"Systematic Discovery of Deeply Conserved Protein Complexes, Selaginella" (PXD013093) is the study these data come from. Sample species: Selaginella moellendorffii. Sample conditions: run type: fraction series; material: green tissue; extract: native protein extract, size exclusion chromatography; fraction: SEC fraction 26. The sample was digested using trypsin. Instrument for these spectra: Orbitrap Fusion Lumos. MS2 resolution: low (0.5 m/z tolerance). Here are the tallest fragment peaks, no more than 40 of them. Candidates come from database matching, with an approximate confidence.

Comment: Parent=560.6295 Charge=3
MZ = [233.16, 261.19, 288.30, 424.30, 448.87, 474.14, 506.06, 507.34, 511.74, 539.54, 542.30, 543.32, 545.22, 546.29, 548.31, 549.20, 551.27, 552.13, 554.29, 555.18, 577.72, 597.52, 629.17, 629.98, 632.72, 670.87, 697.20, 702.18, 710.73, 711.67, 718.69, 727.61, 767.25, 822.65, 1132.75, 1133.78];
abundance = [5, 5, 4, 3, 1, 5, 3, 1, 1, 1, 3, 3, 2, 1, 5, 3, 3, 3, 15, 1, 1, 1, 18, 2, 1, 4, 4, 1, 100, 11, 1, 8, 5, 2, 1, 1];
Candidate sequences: {"FLYFVNWLHGDLR": "99%"}
Mods: none
Elemental formula: C83H114N20O18
Calculated monoisotopic mass: 1678.8620 Da
Mass error: +2.8 ppm
Bond coverage: 5 of 12
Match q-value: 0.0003
Measured neutral mass: 1678.867 Da
Order not fixed by the main ion series: F4-L8, H9-D11, L12-R13
Fragment matches: {"233.16": "a2", "261.19": "b2", "288.30": "y2", "424.30": "b3", "474.14": "y11(3+)", "542.30": "b8(2+)", "543.32": "a4", "554.29": "b4-NH3", "555.18": "b4-NH3 M+1", "629.17": "y10(2+)", "697.20": "b11(2+)", "710.73": "y11(2+)", "767.25": "y12(2+)"}